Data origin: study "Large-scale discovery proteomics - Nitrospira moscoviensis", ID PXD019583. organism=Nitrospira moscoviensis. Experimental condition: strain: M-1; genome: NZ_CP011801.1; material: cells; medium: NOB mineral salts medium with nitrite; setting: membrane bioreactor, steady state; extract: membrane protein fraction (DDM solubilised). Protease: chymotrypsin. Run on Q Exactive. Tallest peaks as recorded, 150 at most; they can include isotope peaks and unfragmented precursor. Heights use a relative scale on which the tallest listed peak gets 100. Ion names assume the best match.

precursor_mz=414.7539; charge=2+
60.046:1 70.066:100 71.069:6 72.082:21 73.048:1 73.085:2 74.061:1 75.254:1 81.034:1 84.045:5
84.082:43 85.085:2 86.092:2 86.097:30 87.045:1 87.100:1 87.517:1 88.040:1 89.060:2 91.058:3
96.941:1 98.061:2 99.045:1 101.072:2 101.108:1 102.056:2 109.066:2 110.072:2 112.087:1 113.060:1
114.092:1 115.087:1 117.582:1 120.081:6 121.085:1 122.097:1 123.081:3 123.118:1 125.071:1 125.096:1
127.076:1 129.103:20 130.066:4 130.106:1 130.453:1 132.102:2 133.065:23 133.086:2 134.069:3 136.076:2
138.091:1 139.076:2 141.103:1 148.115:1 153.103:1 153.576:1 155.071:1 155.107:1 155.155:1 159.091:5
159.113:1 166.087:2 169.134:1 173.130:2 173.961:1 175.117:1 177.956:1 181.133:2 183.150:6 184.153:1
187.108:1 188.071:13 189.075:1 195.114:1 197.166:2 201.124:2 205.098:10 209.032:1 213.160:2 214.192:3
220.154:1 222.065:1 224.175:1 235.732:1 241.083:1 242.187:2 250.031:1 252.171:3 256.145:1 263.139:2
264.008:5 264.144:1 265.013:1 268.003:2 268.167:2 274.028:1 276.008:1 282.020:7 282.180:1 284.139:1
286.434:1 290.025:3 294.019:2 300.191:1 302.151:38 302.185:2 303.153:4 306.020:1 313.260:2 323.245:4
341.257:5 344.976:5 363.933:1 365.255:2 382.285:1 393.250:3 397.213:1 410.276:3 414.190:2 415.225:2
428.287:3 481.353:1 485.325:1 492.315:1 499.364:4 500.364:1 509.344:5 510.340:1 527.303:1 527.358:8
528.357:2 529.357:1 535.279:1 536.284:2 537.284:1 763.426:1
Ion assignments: 70.066 = immonium P | 84.082 = immonium K-NH3 | 302.151 = y2+ | 86.097 = immonium L/I | 72.082 = immonium V | 205.098 = y1+ | 527.358 = b5+ | 71.069 = immonium P 13C | 341.257 = b3+ | 509.344 = b5-H2O+ | 159.091 = immonium W | 323.245 = b3-H2O+ | 303.153 = y2+ 13C | 499.364 = a5+ | 410.276 = b4-H2O+ | 428.287 = b4+ | 214.192 = a2+ | 313.260 = a3+ | 242.187 = b2+ | 528.357 = b5+ 13C | 73.085 = immonium V 13C | 85.085 = immonium K-NH3 13C | 213.160 = int LV | 284.139 = y2-H2O+ | 87.100 = immonium L/I 13C | 529.357 = b5+ 13C2 | 101.108 = a1+ | 282.180 = int LVS-H2O | 224.175 = b2-H2O+ | 159.113 = int VS-CO | 500.364 = a5+ 13C | 300.191 = int LVS | 60.046 = immonium S | 187.108 = int VS
Suggested sequence: KLVSVPW (confidence 99%)
Modified residues: none
Molecular formula: C41H65N9O9
Theoretical neutral mass: 827.4905 Da
Precursor mass error: +3.3 ppm
Explained intensity: 59%
Measured neutral mass: 827.493 Da
Termini: one end was not made by the enzyme